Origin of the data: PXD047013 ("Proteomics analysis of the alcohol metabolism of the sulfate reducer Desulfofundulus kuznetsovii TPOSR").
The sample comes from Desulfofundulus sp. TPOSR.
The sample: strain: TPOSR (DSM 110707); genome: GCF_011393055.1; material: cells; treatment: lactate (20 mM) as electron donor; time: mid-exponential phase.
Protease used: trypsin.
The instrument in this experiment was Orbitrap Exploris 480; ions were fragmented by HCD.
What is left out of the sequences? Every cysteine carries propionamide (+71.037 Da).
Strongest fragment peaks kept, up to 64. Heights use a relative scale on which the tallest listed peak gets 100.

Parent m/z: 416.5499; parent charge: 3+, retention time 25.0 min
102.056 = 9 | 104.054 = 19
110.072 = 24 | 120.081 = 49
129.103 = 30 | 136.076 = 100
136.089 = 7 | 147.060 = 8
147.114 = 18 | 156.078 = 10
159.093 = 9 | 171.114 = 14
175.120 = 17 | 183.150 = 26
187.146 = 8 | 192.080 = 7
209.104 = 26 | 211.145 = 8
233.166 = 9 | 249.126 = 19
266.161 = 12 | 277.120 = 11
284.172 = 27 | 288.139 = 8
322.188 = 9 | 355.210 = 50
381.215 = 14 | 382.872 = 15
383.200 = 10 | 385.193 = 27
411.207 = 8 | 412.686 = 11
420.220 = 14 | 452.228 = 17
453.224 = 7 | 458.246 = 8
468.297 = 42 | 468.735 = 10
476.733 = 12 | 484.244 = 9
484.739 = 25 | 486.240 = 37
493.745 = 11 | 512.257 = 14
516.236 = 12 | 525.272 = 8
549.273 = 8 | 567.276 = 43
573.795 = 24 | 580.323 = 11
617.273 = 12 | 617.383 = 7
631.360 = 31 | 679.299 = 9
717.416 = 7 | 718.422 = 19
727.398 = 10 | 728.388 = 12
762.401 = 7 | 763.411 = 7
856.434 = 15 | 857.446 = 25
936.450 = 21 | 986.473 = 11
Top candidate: TPLCMYLAHK
Match confidence: 0.99
Backbone bonds with an ion: 9 of 9 | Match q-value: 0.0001 | Measured neutral mass: 1246.628 Da
Peak identities:
imm. Y	136.076
y3	355.210
y4	468.297
b4	486.240
y5	631.360
y1-H2O	129.103
y2	284.172
PLC internal	385.193
y9^2+	573.795
imm. H	110.072
y7	936.450
imm. M	104.054
y1	147.114
a2	171.114
b5	617.273
y2-H2O	266.161
PLCM internal	516.236
y7^2+	468.735
LAH internal	322.188
PLCMY internal	679.299
a4	458.246
y8^2+	525.272
y6	762.401